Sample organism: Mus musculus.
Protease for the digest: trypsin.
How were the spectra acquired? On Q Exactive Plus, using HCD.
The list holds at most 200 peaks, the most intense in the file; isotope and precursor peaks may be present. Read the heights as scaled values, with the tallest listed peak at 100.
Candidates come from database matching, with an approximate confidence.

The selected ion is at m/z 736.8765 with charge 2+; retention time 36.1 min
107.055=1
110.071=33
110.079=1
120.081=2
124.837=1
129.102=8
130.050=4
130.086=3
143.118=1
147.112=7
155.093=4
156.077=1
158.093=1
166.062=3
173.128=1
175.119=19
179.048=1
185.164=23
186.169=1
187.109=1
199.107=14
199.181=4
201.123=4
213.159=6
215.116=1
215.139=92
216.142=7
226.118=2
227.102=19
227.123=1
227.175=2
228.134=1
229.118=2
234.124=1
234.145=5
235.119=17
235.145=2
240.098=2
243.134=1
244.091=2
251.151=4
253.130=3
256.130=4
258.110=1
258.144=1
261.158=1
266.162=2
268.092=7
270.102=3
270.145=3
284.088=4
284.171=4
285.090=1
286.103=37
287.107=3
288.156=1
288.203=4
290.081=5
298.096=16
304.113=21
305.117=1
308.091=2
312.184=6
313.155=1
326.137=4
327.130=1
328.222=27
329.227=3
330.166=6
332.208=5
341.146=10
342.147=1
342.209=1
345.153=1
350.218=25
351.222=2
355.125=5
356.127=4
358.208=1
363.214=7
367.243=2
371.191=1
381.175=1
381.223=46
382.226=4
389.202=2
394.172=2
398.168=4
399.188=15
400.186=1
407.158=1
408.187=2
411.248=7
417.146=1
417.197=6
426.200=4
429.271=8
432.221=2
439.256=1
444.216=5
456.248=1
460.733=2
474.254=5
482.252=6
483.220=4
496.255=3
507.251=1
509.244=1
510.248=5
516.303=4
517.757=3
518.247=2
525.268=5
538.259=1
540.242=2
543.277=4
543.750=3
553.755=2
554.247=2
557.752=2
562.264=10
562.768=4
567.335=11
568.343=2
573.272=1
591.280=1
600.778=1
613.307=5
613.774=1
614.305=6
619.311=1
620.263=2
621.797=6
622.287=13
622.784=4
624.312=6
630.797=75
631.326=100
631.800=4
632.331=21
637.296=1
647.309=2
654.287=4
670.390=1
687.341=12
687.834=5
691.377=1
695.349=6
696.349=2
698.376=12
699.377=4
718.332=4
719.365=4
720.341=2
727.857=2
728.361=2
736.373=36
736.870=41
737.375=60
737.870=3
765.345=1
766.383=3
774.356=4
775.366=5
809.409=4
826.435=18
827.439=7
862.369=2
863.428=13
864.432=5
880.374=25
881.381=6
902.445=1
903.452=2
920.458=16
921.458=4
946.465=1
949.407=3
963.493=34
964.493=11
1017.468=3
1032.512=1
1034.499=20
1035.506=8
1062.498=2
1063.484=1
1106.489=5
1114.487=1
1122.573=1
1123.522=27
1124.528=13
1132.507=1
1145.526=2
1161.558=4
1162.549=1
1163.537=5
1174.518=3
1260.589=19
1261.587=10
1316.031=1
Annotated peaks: y1 +K at 147.112, y2 +H at 284.171, y3 +P at 381.223, y4 +D at 496.255, y5 +Q at 624.312, y6 +A at 695.349, y7 +A at 766.383, y8 +P at 863.428, y8++ at 432.221, y9 +G at 920.458, y9++ at 460.733, y10 +N at 1034.499, y10++ at 517.757, y11 +E at 1163.537, y12 +P at 1260.589, y12++ at 630.797, y13++ +I at 687.341, b2 +VI at 213.159, b4 +PE at 439.256, y1-H2O at 129.102, y1-NH3 at 130.086, y2-H2O at 266.162, y3-H2O at 363.214, y9-H2O at 902.445, y10-NH3 at 1017.468, y10-NH3++ at 509.244, y11-H2O at 1145.526, y11-H2O++ at 573.272, y12-H2O++ at 621.797, y12-NH3++ at 622.287, a2 at 185.164, prec-H2O++ at 727.857, int GPA at 226.118, int PEN at 341.146, int PENG at 398.168, int PAAQD at 483.220, Imm-H at 110.071, a2 isotope at 186.169, int PEN isotope at 342.147, y3 isotope at 382.226, y12-NH3++ isotope at 622.784, y6 isotope at 696.349, prec-H2O++ isotope at 728.361, y8 isotope at 864.432, y9 isotope at 921.458, y10 isotope at 1035.506, y12 isotope at 1261.587
Plausible peptides:
1. VIPENGPAAQDPHK (99%)
Modifications: none; Formula: C64H101N19O21; Calculated monoisotopic mass: 1471.7419 Da; Precursor mass error: -2.4 ppm; Intensity explained: 28%; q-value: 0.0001; Protein: 2-oxoglutarate dehydrogenase complex component E1 (Ogdh, Q60597); Residues: 884-897; Observed mass: 1471.738 Da